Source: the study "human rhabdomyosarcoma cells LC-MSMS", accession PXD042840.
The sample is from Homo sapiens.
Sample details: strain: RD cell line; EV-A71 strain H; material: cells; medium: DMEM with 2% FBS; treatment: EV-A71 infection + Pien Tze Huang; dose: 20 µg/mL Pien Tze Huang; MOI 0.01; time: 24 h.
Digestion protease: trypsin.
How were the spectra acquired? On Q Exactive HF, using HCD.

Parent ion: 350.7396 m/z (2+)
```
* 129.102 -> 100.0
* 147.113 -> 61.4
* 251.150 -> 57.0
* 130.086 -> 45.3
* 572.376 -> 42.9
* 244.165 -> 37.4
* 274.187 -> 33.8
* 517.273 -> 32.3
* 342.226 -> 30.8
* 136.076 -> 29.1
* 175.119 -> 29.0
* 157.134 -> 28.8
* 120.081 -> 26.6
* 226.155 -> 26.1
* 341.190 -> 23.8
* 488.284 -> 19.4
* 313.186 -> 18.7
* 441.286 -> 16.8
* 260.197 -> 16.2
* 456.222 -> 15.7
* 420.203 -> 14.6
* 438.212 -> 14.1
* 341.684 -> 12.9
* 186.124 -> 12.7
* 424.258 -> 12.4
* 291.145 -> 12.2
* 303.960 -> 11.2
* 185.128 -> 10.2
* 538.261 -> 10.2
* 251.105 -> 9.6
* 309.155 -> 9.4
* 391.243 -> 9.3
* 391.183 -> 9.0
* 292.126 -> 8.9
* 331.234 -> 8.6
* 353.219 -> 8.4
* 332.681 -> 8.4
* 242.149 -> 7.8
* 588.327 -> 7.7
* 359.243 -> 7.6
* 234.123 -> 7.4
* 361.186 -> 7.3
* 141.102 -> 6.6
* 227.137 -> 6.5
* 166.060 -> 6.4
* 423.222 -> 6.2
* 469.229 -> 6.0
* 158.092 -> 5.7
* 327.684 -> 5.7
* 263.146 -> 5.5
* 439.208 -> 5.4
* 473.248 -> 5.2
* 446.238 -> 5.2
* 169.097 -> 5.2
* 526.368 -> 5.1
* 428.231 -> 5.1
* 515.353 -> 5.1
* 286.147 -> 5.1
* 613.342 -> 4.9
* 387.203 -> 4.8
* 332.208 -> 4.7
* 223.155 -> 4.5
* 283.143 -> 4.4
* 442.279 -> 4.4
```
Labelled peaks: 147.113: y1 | 260.197: y2 | 331.234: y3 | 515.353: y5 | 572.376: y6 | 186.124: b2 | 441.286: b5 | 129.102: y1-H2O | 130.086: y1-NH3 | 169.097: b2-NH3 | 353.219: b4-NH3 | 424.258: b5-NH3 | 342.226: precursor-NH3++ | 242.149: int GLA | 313.186: int GLAA
Plausible peptides:
#1 KGLAAIK	confident
Modified residues: none
Precursor error: +0.5 ppm
Intensity explained: 38%
Backbone bonds with an ion: 5 of 6
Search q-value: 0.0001
Neutral mass: 699.465 Da